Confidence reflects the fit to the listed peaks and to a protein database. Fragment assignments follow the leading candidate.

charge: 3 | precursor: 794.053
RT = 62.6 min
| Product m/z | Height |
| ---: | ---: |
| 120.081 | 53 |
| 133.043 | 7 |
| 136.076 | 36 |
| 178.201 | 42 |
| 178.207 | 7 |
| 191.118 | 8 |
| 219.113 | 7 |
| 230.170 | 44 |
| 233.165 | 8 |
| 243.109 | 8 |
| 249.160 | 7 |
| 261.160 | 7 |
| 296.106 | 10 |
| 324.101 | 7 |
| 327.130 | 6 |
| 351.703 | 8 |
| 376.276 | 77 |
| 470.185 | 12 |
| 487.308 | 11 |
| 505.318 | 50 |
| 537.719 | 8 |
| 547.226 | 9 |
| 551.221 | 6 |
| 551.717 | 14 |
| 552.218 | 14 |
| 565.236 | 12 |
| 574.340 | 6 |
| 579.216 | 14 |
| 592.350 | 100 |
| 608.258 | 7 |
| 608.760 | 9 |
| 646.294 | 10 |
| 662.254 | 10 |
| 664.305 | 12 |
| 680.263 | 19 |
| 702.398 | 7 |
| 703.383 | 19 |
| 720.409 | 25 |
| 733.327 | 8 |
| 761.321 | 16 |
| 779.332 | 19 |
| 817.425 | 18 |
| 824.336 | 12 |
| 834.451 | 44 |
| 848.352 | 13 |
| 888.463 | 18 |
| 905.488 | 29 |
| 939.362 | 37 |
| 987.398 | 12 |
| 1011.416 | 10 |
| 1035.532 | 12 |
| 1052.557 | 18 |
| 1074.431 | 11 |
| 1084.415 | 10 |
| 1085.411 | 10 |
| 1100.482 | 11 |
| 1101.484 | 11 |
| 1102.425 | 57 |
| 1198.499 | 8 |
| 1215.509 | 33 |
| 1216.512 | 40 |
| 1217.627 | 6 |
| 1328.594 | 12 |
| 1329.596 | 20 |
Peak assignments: y1 at 376.28; y2 at 505.32; y3 at 592.35; y4 at 720.41; y5 at 834.45; y6 at 905.49; y7 at 1052.56; b3 at 327.13; b5 at 579.22; b6 at 680.26; b7 at 779.33; b8 at 939.36; b8^2 at 470.19; b9 at 1102.43; b9^2 at 551.72; b10 at 1215.51; b10^2 at 608.26; b11 at 1328.59; y2-H2O at 487.31; y3-H2O at 574.34; y4-H2O at 702.40; y4-NH3 at 703.38; y4-H2O^2 at 351.70; y5-NH3 at 817.43; y6-NH3 at 888.46; y7-NH3 at 1035.53; b6-H2O at 662.25; b7-H2O at 761.32; b9-H2O at 1084.42; a5 at 551.22; a9 at 1074.43; int. FA-CO at 191.12; int. FA at 219.11; int. LF-CO at 233.17; int. NQ at 243.11; int. LF at 261.16; int. C[+57.0215]Y-CO at 296.11; int. C[+57.0215]Y at 324.10; int. PNDHT at 565.24; int. PNDHTV at 664.31; imm(F) at 120.08; imm(C(cam)) at 133.04; imm(Y) at 136.08; intact tag at 230.17; b9^2 13C at 552.22; b10^2 13C at 608.76; b9-H2O 13C at 1085.41; b10 13C at 1216.51
Leading candidate: DPNDHTVC[+57.0215]YLLFANQSEK[+229.1629] (0.99)
Formula: C101[13C]4H159N26[15N]O34S | Bond coverage: 14 of 17 | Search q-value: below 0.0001 | Protein: NADH-cytochrome b5 reductase 3 (Cyb5r3, Q9DCN2) | Residues: 197-214 | Protein's organism: Mus musculus | Neutral mass: 2379.137 Da

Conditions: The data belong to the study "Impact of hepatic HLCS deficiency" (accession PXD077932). Sample from Mus musculus. Study of how liver-specific loss of the biotin ligase Hlcs, which removes all biotin-dependent carboxylation, changes the liver proteome. Livers of 24 h fasted Hlcs floxed mice injected with eGFP (control) or iCre virus were pooled in one TMT 10-plex set and fractionated into 24 fractions. Conditions of this sample: run type: fraction series; material: liver; genotype: Hlcs floxed; time: 24 h fasted; tmt mix: eGFP-injected control and iCre-injected Hlcs liver knockout; fraction: 14. Digestion of the proteins employed trypsin. Fragmentation was carried out by HCD, with Orbitrap Fusion Lumos as the instrument.